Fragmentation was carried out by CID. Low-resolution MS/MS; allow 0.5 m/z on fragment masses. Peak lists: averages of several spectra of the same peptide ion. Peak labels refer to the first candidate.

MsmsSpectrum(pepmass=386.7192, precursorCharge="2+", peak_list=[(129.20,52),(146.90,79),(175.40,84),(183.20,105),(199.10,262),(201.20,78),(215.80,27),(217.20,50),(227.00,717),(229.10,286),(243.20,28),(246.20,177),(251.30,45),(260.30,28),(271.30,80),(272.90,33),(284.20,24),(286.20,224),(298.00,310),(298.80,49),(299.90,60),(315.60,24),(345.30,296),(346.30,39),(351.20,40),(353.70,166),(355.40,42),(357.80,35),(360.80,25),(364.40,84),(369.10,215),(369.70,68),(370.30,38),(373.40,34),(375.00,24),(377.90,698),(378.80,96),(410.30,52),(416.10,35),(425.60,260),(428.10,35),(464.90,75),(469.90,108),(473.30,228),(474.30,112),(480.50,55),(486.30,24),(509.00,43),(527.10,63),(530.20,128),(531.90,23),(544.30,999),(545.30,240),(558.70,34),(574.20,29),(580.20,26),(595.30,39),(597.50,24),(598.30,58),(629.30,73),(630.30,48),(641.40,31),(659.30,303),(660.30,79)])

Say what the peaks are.
201.20 a2 | 229.10 b2 | 246.20 y2 | 345.30 y3 | 377.90 precursor-H2O++ | 410.30 b4-H2O | 473.30 y4 | 544.30 y5 | 545.30 y5 isotope | 598.30 b6 | 641.40 y6-H2O | 659.30 y6 | 660.30 y6 isotope

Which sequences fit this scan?
IDAQVAR (secure, 99%)

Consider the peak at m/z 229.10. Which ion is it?
The ion at m/z 229.10 is b2, corresponding to the first 2 residues (ID), charge 1+.

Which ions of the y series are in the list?
y2, y3, y4, y5 and y6.

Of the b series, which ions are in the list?
b2 and b6.